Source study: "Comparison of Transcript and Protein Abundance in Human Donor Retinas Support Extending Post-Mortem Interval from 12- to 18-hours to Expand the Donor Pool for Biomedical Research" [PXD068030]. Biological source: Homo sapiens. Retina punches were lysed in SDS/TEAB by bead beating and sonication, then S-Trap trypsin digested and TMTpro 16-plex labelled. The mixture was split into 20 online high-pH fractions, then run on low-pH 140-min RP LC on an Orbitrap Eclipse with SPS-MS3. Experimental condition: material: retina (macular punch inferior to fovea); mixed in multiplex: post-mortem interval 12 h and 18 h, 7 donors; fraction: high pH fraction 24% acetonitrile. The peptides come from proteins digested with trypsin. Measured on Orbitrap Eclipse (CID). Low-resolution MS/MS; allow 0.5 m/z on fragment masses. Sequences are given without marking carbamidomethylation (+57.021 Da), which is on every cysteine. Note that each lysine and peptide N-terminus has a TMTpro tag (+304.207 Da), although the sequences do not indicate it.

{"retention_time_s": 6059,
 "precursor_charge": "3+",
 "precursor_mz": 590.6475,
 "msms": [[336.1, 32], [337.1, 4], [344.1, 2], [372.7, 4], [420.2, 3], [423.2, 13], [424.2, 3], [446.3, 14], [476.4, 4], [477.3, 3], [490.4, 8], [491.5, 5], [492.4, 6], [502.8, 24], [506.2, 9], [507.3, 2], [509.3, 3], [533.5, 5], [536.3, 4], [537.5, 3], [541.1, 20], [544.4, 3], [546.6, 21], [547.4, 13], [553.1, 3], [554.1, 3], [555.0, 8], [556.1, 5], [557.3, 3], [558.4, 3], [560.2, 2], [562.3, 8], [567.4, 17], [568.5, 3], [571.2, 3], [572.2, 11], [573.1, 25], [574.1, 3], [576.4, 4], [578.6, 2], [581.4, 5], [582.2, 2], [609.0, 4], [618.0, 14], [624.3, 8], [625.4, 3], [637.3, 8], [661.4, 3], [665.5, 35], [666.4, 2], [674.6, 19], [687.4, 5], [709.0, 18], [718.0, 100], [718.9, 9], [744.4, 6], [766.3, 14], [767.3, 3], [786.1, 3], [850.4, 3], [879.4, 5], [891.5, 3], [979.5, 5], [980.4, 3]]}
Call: DPAVGFLETISPGY
Match probability: 90%
PTMs: only the fixed ones
Formula: C76[13C]7H125N15[15N]2O25
Calculated monoisotopic mass: 1768.9208 Da
Precursor error: -0.1 ppm
Intensity explained: 58%
Bonds covered: 9 of 13
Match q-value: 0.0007
From protein: Lysosomal acid glucosylceramidase (GBA1, P04062)
Residues: 513-526
Taxon: Homo sapiens
Neutral mass: 1768.921 Da
What each peak is: 718.0 b11++ | 665.5 b10-H2O++ | 336.1 y3 | 502.8 b7++ | 674.6 b10++ | 709.0 b11-H2O++ | 567.4 b8++ | 618.0 b9++ | 446.3 b6++ | 766.3 y7 | 423.2 y4 | 637.3 y6 | 744.4 b5 | 687.4 b4 | 879.4 y8 | 536.3 y5 | 767.3 y7 isotope | 424.2 y4 isotope | 891.5 b6 | 420.2 b1